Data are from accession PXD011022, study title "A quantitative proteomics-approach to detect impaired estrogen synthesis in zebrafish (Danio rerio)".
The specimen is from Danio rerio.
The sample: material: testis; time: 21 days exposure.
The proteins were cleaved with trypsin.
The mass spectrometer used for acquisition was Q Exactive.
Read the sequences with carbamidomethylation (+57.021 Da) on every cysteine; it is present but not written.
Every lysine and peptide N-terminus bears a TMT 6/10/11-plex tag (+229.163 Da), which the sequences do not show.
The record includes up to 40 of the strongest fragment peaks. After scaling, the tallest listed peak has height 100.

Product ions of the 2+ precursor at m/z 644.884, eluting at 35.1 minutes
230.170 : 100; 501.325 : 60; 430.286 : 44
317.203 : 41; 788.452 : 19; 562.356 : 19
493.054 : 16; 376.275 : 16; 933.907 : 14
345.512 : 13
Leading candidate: SLAPEWK
Estimated probability: 99%
Formula: C55[13C]8H99N11[15N]2O15 | Explained intensity: 88% | Bonds covered: 5 of 6 | Taxon: Danio rerio | Order not fixed by the main ion series: P4-E5
Fragment assignments: 230.170 cleaved tag, 317.203 b1, 376.275 y1, 430.286 b2, 501.325 b3, 562.356 y2, 788.452 y4